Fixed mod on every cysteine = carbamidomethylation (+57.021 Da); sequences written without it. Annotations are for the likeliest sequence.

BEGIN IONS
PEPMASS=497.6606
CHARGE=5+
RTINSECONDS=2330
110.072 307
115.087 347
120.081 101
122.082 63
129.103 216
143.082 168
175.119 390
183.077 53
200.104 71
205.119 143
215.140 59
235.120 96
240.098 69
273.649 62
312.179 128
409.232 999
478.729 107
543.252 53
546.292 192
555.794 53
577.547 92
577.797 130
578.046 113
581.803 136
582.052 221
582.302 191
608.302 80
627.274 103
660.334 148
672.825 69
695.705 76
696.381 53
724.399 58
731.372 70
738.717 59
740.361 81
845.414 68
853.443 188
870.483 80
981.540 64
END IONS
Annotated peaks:
ion	m/z
y1	175.12
y2	312.18
y3	409.23
y3^2	205.12
y4	546.29
y4^2	273.65
y5	660.33
y6	731.37
y7	845.41
y10^2	608.30
y11^2	672.83
y17^3	695.71
y18^3	738.72
b2	143.08
y8-NH3^2	478.73
y9-NH3^2	543.25
a2	115.09
internal AQ	200.10
internal HP	235.12
H immonium	110.07
Proposed peptides:
1) AAQETERLLKELEQNANHPHR - confident
Formula: C104H170N36O35
Theoretical neutral mass: 2483.2629 Da
Cleavages seen: 12 of 20
From protein: BAG family molecular chaperone regulator 5 (BAG5, Q9UL15)
Residues: 71-91
Observed mass: 2483.267 Da

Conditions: Source organism: Homo sapiens. Cleavage enzyme: trypsin. These are HCD spectra.